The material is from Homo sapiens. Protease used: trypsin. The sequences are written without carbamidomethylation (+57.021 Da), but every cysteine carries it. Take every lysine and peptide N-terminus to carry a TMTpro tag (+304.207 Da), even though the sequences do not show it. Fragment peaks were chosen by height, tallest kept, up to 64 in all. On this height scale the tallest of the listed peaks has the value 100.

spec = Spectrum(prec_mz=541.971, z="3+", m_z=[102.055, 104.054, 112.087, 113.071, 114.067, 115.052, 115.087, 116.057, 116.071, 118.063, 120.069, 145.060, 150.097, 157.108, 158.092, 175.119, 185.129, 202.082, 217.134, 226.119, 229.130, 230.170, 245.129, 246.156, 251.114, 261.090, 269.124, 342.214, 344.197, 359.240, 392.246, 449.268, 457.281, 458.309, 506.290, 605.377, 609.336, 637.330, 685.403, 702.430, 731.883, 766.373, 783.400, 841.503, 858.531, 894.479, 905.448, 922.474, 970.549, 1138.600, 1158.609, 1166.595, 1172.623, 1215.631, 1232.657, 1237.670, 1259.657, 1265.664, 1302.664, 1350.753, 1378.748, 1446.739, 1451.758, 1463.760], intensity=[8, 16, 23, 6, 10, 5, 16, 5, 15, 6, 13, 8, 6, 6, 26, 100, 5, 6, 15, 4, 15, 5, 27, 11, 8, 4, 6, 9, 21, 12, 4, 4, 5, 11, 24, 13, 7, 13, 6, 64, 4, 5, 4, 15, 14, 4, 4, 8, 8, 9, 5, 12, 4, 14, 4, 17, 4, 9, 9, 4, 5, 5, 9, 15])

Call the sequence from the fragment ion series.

A precursor at m/z 541.971 with charge 3+ means a neutral mass of 1622.891 Da.

y ions in order from the C-terminus, measured from water plus a proton (19.018):
y1 175.119: +156.101 = R
y2 246.156: +71.037 = A
y3 359.240: +113.084 = L/I
y4 458.309: +99.069 = V
y5 605.377: +147.068 = F
y6 702.430: +97.053 = P
y7 858.531: +156.101 = R
y? 1232.657: +374.126 = an unread stretch
From the last y ion to the whole peptide (MH+): 391.24 = S with the terminal +304.21

b fragments, read from the N-terminus, starting with one proton (1.007):
b1 392.246: +391.239 = S with the terminal +304.21
b2 449.268: +57.022 = G
b3 506.290: +57.022 = G
b4 637.330: +131.040 = M
b5 766.373: +129.043 = E
b6 922.474: +156.101 = R
b8 1166.595: +244.121 = a gap (could be F + P, or L/I + M, in either order)
b9 1265.664: +99.069 = V
b10 1378.748: +113.084 = L/I
MH+ minus water minus the last b ion: 227.14 = a gap (could be A + R, or L/I + N, or Q + V, in either order)

Matched peptide: SGGMERPFVLAR. Calculated mass: 1622.889 Da. The steps do not tell L from I, so the letters chosen there are not shown by the ladders.

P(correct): 0.99
Matched peaks: 102.055 = E immonium | 104.054 = M immonium | 112.087 = R-17 immonium | 157.108 = y1-18 | 158.092 = y1-17 | 175.119 = y1 | 185.129 = internal LA | 217.134 = internal PF-28 | 229.130 = y2-17 | 245.129 = internal PF | 246.156 = y2 | 261.090 = internal ME | 342.214 = y3-17 | 344.197 = internal PFV | 359.240 = y3 | 392.246 = b1 | 449.268 = b2 | 457.281 = internal PFVL | 458.309 = y4 | 506.290 = b3 | 605.377 = y5 | 609.336 = a4 | 637.330 = b4 | 685.403 = y6-17 | 702.430 = y6 | 766.373 = b5 | 841.503 = y7-17 | 858.531 = y7 | 894.479 = a6 | 905.448 = b6-17 | 922.474 = b6 | 970.549 = y8-17 | 1138.600 = a8 | 1158.609 = y10-17 | 1166.595 = b8 | 1215.631 = y11-17 | 1232.657 = y11 | 1237.670 = a9 | 1265.664 = b9 | 1350.753 = a10 | 1378.748 = b10